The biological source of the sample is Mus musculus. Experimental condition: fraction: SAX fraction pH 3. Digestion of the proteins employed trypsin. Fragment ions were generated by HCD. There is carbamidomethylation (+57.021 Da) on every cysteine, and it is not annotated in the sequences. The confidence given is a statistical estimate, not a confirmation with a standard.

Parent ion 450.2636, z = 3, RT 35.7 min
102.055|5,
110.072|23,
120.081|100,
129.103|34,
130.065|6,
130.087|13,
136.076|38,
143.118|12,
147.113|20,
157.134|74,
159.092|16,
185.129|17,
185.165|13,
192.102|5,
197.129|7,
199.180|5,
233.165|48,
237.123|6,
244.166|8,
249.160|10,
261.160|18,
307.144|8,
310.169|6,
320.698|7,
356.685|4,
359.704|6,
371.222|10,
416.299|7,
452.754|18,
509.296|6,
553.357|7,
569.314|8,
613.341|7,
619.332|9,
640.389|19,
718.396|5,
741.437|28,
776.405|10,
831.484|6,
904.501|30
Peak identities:
| m/z | ion |
|---|---|
| 147.113 | y1+ |
| 416.299 | y3+ |
| 553.357 | y4+ |
| 640.389 | y5+ |
| 320.698 | y5++ |
| 741.437 | y6+ |
| 371.222 | y6++ |
| 904.501 | y7+ |
| 452.754 | y7++ |
| 509.296 | y8++ |
| 185.129 | b2+ |
| 129.103 | y1-H2O+ |
| 130.087 | y1-NH3+ |
| 157.134 | a2+ |
| 233.165 | internal LF-CO |
| 261.160 | internal LF |
| 110.072 | immonium H |
| 120.081 | immonium F |
| 136.076 | immonium Y |
Peptide call: ALFLYTSHLRK - 0.99
Theoretical neutral mass: 1347.7663 Da
Precursor error: +2.0 ppm
Intensity explained: 76%
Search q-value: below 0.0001
Source protein: Antiviral innate immune response receptor RIG-I (Rigi, Q6Q899)
Position in protein: 538-548
Precursor neutral mass: 1347.769 Da
Residues the ladder does not order: A1-L2, L9-R10